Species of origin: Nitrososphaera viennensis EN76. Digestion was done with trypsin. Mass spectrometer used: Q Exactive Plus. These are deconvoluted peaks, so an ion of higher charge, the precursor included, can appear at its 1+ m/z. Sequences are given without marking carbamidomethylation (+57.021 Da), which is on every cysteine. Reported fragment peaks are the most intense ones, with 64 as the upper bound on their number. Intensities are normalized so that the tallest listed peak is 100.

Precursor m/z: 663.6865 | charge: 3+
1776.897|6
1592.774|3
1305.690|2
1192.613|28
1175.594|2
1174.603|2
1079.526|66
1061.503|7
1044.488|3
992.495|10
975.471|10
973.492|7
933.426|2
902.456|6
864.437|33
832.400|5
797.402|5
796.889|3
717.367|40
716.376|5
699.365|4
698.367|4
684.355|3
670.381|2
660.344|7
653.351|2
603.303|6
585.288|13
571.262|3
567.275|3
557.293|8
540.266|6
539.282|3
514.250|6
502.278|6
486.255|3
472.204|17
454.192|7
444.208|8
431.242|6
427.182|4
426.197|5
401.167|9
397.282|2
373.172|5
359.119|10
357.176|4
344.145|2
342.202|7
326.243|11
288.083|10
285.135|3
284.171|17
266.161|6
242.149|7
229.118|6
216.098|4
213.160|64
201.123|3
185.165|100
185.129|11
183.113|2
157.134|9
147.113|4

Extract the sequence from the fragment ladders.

Precursor m/z 663.6865 at 3+ works out to 1988.038 Da neutral mass.

y ladder as read from the C-terminus, with water plus a proton (19.018) as the base:
y1 147.113: +128.095 = K
y2 284.171: +137.058 = H
y3 431.242: +147.071 = F
y4 502.278: +71.036 = A
y6 660.344: +158.066 = possibly A + S, or G + T
y7 717.367: +57.023 = G
y8 864.437: +147.070 = F
y9 992.495: +128.058 = Q
y10 1079.526: +87.031 = S
y11 1192.613: +113.087 = L/I
y12 1305.690: +113.077 = L/I
y(n) 1592.774: +287.084 = a gap, left open
y(n) 1776.897: +184.123 = possibly A + L/I
Delta (MH+ - last y): 212.15 = possibly L/I + V

b series, reading in from the N-terminus, initial value a proton (1.007):
b2 213.160: +212.153 = possibly L/I + V
b3 326.243: +113.083 = L/I
b4 397.282: +71.039 = A
b(n) 684.355: +287.073 = a gap, left open

Putting the steps together: [212.153]LA[287.073]LLSQFG[158.066]AFHK. This is not a full sequence. Each L may be isoleucine.

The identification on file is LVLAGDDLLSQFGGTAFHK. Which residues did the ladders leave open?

- LV: calculated 212.152, observed 212.153
- GDD: calculated 287.075, observed 287.073
- GT: calculated 158.069, observed 158.066
Total: 1988.037 Da calculated, 1988.038 Da from the precursor.

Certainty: confident
Fragment annotation: a2 at 185.17, y10 at 1079.53, b2 at 213.16, y7 at 717.37, y8 at 864.44, y11 at 1192.61, y2 at 284.17, int(LA) at 185.13, b3 at 326.24, y9-NH3 at 975.47, y9 at 992.50, int(AGDD) at 359.12, int(GDD) at 288.08, int(LA-CO) at 157.13, int(GDDL) at 401.17, int(LAG) at 242.15, y6 at 660.34, int(DLL) at 342.20, y17 at 1776.90, y2-H2O at 266.16, y3 at 431.24, y4 at 502.28, y10^2 at 540.27, int(DL) at 229.12, y16^2 at 832.40, y7-H2O at 699.37, int(LAGD) at 357.18, y1 at 147.11, int(SQ) at 216.10, y15 at 1592.77, b7 at 684.36, int(LS) at 201.12, y15^2 at 796.89, int(FH) at 285.14, y11-NH3 at 1175.59, b4 at 397.28, y11-H2O at 1174.60, int(DDL) at 344.15, y12 at 1305.69, int(LS-H2O) at 183.11, y12^2 at 653.35